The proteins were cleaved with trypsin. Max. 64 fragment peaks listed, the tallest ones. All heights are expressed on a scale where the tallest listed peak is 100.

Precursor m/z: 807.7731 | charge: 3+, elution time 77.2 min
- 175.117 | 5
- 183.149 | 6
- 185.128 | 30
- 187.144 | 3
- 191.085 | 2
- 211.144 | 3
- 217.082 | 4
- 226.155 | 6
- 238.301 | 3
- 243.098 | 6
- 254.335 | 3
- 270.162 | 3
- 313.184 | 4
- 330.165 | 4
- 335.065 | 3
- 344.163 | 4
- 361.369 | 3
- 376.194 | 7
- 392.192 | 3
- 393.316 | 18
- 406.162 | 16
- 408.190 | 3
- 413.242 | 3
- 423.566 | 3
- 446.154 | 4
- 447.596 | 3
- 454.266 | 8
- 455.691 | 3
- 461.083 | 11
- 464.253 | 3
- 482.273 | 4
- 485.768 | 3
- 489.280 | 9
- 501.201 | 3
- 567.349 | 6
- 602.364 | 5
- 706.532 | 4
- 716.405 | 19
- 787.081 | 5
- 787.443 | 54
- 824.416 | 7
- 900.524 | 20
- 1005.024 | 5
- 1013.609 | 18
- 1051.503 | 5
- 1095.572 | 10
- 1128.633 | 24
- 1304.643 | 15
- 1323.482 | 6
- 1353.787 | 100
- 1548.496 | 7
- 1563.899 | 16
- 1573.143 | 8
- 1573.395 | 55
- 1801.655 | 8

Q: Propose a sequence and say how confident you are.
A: ALLDTNDDPIPKDLLANLINSR
ID confidence: 99%

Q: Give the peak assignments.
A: 175.12 y(1) | 183.15 PI-CO internal | 185.13 b(2) | 211.14 PI internal | 217.08 DT internal | 226.16 PK internal | 330.17 LDT internal | 376.19 y(3) | 413.24 b(4) | 446.15 DTND internal | 454.27 IPKD internal | 489.28 y(4) | 567.35 PKDLL internal | 602.36 y(5) | 716.41 y(6) | 787.44 y(7) | 900.52 y(8) | 1005.02 y(18)++ | 1013.61 y(9) | 1051.50 b(10)-NH3 | 1128.63 y(10) | 1353.79 y(12) | 1563.90 y(14)

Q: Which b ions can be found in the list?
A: b2 and b4.

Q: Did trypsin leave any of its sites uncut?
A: 1: after K12.